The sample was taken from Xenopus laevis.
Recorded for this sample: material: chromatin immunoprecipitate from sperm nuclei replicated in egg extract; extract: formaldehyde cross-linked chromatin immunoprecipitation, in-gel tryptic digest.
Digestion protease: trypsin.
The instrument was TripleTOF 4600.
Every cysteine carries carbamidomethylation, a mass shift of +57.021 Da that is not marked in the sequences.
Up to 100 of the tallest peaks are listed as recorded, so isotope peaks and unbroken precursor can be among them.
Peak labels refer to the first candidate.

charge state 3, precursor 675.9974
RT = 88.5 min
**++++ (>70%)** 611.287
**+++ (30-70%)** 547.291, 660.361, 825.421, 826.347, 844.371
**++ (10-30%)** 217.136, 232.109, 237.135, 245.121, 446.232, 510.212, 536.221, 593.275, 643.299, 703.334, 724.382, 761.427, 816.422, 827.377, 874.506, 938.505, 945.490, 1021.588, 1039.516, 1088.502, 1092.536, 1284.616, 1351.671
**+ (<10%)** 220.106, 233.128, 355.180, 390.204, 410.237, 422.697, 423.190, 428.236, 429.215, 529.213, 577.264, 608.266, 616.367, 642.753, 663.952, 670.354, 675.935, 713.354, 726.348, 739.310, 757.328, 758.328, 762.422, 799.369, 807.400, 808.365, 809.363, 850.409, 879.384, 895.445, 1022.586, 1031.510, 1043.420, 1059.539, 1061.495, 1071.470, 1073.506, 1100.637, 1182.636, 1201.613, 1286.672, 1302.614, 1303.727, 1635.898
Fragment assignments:
237.14 b2
536.22 b9-NH3^2
547.29 y5-CH4SO
593.28 y5-H2O
611.29 y5
643.30 b11-NH3^2
724.38 y6
739.31 b6-H2O
757.33 b6
761.43 y7-CH4SO
807.40 y7-H2O
825.42 y7
826.35 b7-H2O
844.37 b7
874.51 y8-CH4SO
895.45 y15^2
938.51 y8
1071.47 b9-NH3
1088.50 b9
1182.64 y10
1284.62 b11-H2O
1302.61 b11
Possible sequences: {"VHYENNSPFLTITSM[+15.9949]TR": "highly likely, 90%"}
PTMs: oxidation on M15 | Elemental formula: C88H136N24O29S | Calculated mass: 2024.9626 Da | Matched intensity: 52% | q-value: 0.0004